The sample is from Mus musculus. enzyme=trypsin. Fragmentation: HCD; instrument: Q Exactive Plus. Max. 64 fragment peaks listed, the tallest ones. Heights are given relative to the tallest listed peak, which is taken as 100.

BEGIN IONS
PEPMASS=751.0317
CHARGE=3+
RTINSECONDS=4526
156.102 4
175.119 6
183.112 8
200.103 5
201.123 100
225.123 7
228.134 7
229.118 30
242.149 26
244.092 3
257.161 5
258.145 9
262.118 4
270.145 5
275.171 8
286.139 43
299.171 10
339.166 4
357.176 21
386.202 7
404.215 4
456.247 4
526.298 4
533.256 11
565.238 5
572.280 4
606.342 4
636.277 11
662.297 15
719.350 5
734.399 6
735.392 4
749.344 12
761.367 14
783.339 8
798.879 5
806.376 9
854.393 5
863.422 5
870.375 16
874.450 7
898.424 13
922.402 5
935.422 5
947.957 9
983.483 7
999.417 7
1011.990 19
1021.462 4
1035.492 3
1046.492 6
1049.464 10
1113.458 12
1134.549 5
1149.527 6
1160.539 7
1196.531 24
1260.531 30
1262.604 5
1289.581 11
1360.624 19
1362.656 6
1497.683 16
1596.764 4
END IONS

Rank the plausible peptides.
DLGAVAQVHAENGDIVEEEQK
Confidence: 99%

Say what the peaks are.
200.103,internal AQ
201.123,a2
228.134,internal QV
229.118,b2
244.092,internal EN
257.161,y2-H2O
258.145,a3
275.171,y2
286.139,b3
299.171,internal VAQ
339.166,b4-H2O
357.176,b4
386.202,y3-H2O
404.215,y3
456.247,b5
533.256,y4
662.297,y5
749.344,y13^2
761.367,y6
798.879,y14^2
854.393,y15-NH3^2
874.450,y7
898.424,y16^2
947.957,y17^2
983.483,y18^2
1011.990,y19^2
1046.492,y9
1160.539,y10
1262.604,b13
1289.581,y11
1360.624,y12
1497.683,y13
1596.764,y14
Likely co-fragmented peptide: IQFNESFAEM[Oxidation]NR/2 at m/z 751.34, with y1 175.119, b2 242.149, y4 565.238, y5 636.277, y6 783.339, y7 870.375, y8 999.417, y9 1113.458, y10 1260.531